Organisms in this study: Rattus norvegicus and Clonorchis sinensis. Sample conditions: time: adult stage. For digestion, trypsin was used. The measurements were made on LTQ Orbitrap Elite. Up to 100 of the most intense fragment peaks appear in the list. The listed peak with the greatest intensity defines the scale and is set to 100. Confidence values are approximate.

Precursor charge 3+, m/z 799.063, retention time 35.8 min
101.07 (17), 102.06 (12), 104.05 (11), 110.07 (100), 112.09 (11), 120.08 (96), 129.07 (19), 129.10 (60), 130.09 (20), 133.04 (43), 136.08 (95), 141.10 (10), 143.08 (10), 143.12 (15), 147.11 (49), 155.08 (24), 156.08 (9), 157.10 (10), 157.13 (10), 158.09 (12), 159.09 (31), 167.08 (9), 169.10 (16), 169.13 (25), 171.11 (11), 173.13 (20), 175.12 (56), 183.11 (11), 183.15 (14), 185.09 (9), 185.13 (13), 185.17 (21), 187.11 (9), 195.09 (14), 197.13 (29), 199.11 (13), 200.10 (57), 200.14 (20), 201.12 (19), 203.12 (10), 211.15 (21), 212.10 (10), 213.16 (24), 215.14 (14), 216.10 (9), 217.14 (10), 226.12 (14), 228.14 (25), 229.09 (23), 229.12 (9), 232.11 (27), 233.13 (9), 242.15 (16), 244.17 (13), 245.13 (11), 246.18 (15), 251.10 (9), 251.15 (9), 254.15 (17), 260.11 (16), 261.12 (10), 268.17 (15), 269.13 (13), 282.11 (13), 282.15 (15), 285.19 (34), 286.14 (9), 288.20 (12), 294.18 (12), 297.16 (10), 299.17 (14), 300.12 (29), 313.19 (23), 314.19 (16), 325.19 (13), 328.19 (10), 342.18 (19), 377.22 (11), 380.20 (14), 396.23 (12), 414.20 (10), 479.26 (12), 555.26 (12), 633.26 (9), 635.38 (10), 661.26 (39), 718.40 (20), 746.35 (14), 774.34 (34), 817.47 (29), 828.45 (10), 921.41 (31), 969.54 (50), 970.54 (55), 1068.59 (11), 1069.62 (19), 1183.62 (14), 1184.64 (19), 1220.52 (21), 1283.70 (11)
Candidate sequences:
1. YDSTHGIFPSDVC[+57.0215]VVGGNLMVK (90%)
Modified residues: carbamidomethylation on C13 | Monoisotopic mass: 2394.1348 Da | Share of listed intensity explained: 39% | Bonds covered: 9 of 21 | Organism: Clonorchis sinensis | Observed mass: 2394.167 Da
Interpreted peaks: {"imm(M)": 104.05, "imm(H)": 110.07, "imm(F)": 120.08, "y1-H2O": 129.10, "y1-NH3": 130.09, "imm(C(cam))": 133.04, "imm(Y)": 136.08, "y1": 147.11, "internal GGN": 229.09, "y2": 246.18, "a2": 251.10, "internal PSD-H2O": 282.11, "internal PSD": 300.12, "internal VVGG": 313.19, "internal GGNL": 342.18, "y3": 377.22, "a6": 633.26, "b6": 661.26, "y7": 718.40, "a7": 746.35, "b7": 774.34, "y8": 817.47, "b8": 921.41, "b11": 1220.52}